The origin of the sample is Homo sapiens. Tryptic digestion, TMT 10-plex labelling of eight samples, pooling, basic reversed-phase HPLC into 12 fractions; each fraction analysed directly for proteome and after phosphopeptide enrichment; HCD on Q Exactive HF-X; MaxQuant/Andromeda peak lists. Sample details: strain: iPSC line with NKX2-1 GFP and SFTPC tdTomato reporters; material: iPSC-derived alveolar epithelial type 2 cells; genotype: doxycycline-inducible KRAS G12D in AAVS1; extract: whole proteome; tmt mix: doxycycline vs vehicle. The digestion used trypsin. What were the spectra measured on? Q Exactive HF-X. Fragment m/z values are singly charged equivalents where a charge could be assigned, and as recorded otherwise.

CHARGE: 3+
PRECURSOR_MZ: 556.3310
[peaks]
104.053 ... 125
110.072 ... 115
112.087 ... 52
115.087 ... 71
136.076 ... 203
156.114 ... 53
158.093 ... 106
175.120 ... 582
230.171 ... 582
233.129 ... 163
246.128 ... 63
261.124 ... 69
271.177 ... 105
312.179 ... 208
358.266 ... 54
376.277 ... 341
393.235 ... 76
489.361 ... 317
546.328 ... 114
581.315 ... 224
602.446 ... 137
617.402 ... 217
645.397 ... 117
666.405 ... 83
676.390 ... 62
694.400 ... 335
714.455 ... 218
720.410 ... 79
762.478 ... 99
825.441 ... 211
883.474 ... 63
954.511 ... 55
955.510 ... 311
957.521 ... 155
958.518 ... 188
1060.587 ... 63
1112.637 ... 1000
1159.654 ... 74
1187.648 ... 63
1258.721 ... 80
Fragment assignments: whole tag at 230.171; y(1) at 376.277; y(2) at 489.361; a(4) at 617.402; imm Y at 136.076; y(3) at 602.446; imm M at 104.053; b(4) at 645.397; b(3) at 546.328; y(4) at 762.478; y(1)-H2O at 358.266
Best match: K[+229.1629]MGVPYC[+57.0215]IIK[+229.1629]
Confidence: uncertain
Other contenders: [+229.1629]-KMGVPYC[+57.0215]IIK[+229.1629] - outside chance
Organism: Homo sapiens